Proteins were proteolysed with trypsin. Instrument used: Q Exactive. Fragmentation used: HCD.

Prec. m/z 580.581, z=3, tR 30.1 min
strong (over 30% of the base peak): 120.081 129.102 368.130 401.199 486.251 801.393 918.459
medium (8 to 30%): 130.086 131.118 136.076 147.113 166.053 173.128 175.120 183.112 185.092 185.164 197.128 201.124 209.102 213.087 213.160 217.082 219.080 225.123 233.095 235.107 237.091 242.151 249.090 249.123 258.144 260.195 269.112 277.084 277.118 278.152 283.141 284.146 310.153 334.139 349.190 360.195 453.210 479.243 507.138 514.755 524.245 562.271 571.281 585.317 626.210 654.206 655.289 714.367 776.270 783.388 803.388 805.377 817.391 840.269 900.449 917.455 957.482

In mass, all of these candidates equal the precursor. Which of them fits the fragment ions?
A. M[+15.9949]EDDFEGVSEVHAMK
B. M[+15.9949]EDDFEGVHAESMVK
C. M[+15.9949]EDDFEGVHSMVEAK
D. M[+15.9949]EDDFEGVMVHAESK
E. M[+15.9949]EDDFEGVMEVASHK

Which one? A, M[+15.9949]EDDFEGVSEVHAMK. Match counts for b and y ions: 13 for A, 10 for B, 10 for C, 11 for D and 10 for E.

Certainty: secure
Interpreted peaks: y1 at 147.11, y2 at 278.15, y3 at 349.19, y4 at 486.25, y5 at 585.32, y7 at 801.39, y7++ at 401.20, y9 at 957.48, y9++ at 479.24, b2 at 277.08, b4 at 507.14, b5 at 654.21, b7 at 840.27, y1-H2O at 129.10, y1-NH3 at 130.09, y7-H2O at 783.39, b2-CH4SO at 213.09, b7-CH4SO at 776.27, a2 at 249.09, a5 at 626.21, internal-HA at 209.10, internal-SE at 217.08, internal-FE-CO at 249.12, internal-FE at 277.12, internal-FEG at 334.14, internal-SEVH at 453.21, imm F at 120.08